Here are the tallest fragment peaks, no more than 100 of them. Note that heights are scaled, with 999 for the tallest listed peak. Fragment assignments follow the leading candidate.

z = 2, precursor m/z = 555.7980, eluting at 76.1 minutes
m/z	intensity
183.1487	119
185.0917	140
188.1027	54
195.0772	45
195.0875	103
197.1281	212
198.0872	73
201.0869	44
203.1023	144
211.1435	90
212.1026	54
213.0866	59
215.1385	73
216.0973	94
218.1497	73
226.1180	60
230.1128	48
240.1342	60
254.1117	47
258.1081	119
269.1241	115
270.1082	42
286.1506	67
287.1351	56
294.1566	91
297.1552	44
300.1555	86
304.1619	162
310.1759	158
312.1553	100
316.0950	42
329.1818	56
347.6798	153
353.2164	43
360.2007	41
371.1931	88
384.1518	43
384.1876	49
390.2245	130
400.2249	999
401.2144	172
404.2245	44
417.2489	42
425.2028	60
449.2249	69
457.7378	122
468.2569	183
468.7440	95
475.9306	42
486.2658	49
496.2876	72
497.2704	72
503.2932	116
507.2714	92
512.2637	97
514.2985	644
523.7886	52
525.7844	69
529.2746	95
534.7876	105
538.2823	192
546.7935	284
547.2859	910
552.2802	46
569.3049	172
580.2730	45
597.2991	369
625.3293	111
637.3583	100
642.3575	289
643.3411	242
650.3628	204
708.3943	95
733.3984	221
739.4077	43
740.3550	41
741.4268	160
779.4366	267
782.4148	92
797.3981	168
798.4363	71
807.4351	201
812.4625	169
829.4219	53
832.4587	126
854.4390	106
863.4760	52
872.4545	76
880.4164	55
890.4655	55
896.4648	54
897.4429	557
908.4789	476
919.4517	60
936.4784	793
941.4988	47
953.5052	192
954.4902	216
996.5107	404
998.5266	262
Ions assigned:
* 304.1619 = y(2)
* 417.2489 = y(3)
* 514.2985 = y(4)
* 643.3411 = y(5)
* 400.2249 = y(6)^2
* 457.7378 = y(7)^2
* 507.2714 = y(8)^2
* 197.1281 = b(2)
* 312.1553 = b(3)
* 468.2569 = b(4)
* 597.2991 = b(5)
* 347.6798 = b(6)^2
* 807.4351 = b(7)
* 404.2245 = b(7)^2
* 936.4784 = b(8)
* 468.7440 = b(8)^2
* 286.1506 = y(2)-18
* 287.1351 = y(2)-17
* 496.2876 = y(4)-18
* 497.2704 = y(4)-17
* 625.3293 = y(5)-18
* 782.4148 = y(6)-17
* 896.4648 = y(7)-18
* 897.4429 = y(7)-17
* 449.2249 = y(7)-17^2
* 996.5107 = y(8)-17
* 226.1180 = b(4)-17^2
* 580.2730 = b(5)-17
* 919.4517 = b(8)-17
* 569.3049 = a(5)
* 779.4366 = a(7)
* 908.4789 = a(8)
* 546.7935 = p-18^2
* 547.2859 = p-17^2
* 183.1487 = internal PL-28
* 211.1435 = internal PL
What it could be:
1. PVDREPLER | very high
Elemental formula: C47H79N15O16; Matched intensity: 58%; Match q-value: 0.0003; Precursor neutral mass: 1109.581 Da; Peptide ends: one end was not made by the enzyme; Order not shown by the fragments: none

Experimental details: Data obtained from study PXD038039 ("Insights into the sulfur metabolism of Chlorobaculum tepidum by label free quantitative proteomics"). Origin (species): Chlorobaculum tepidum TLS. Protease for the digest: trypsin. Fragmented by HCD.